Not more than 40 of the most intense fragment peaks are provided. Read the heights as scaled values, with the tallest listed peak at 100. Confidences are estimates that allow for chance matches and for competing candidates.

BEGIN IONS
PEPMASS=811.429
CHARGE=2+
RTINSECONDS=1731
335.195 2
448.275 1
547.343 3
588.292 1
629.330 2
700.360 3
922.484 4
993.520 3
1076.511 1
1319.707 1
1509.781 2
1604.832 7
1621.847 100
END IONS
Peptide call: IKADNSAPYDVLTSK (90%)
Modified residues: none; Calculated monoisotopic mass: 1620.8359 Da; Explained intensity: 90%; Protein: 3-oxoacyl-(Acyl-carrier-protein) synthase-like protein (Fjoh_1087, A5FKZ7); Protein positions: 185-199; Organism: Flavobacterium johnsoniae; Precursor neutral mass: 1620.843 Da; Residues the ladder does not order: I1-S6, P8-D10, T13-K15
Peaks accounted for:
  335.195 y3
  448.275 y4
  547.343 y5
  700.360 b7
  922.484 y8
  993.520 y9
  1621.847 precursor

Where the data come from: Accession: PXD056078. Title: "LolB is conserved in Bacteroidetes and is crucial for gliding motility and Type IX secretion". The analysed material came from Flavobacterium johnsoniae. The digesting enzyme was trypsin. Instrument | timsTOF Pro.